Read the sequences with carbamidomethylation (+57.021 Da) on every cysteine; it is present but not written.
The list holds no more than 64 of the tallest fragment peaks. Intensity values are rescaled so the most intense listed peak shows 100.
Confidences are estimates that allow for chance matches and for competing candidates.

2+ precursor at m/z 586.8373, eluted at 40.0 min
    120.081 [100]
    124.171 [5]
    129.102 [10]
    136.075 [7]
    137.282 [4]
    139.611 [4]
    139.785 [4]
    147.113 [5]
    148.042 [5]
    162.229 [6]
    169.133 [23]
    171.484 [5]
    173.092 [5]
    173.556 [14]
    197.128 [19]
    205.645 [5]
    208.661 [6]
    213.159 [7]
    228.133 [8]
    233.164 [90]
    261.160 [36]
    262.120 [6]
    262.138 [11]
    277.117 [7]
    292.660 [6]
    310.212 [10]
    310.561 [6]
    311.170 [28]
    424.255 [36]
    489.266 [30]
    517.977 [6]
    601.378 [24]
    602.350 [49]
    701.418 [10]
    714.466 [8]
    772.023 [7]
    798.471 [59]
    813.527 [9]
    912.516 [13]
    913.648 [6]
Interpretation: LFNPVLNLDK, almost certain, 99%
Mods: none | Cleavages seen: 7 of 9 | Stretches of unproven order: L1-F2, N7-L8
Ions assigned:
120.08 → immonium F
233.16 → a2
798.47 → y7
602.35 → y5
261.16 → b2
424.26 → internal NPVL
489.27 → y4
311.17 → internal NPV
169.13 → internal PV-CO
197.13 → internal PV
912.52 → y8
262.14 → y2
129.10 → y1-H2O
701.42 → y6
310.21 → internal PVL
228.13 → internal LN
213.16 → internal VL
262.12 → internal FN
147.11 → y1

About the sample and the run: Proteolysis: trypsin. Data were collected on Orbitrap Fusion.